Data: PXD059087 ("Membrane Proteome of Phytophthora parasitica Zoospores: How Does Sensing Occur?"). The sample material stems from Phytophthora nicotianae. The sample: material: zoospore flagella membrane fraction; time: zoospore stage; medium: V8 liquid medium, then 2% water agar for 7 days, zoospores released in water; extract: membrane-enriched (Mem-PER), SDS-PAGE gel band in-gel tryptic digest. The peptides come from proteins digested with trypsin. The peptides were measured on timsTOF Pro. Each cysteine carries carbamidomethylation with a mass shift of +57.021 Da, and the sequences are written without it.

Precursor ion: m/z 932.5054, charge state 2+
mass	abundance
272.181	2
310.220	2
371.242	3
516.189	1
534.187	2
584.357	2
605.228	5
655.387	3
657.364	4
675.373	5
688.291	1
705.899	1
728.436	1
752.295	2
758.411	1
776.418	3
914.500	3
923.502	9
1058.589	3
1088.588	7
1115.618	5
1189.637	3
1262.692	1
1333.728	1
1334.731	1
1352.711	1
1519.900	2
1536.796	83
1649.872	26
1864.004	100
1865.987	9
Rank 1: LTLPSYTGVYNANVVPR, 0.99
Elemental formula: C85H134N22O25 | Share of listed intensity explained: 86% | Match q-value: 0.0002 | Measured neutral mass: 1862.996 Da
Assigned peaks:
371.242 y3
584.357 y5
655.387 y6
1088.588 y10
1189.637 y11
1352.711 y12
1536.796 y14
1649.872 y15
675.373 b6
776.418 b7
657.364 b6-H2O
758.411 b7-H2O
914.500 b9-H2O
923.502 precursor-H2O++
1864.004 precursor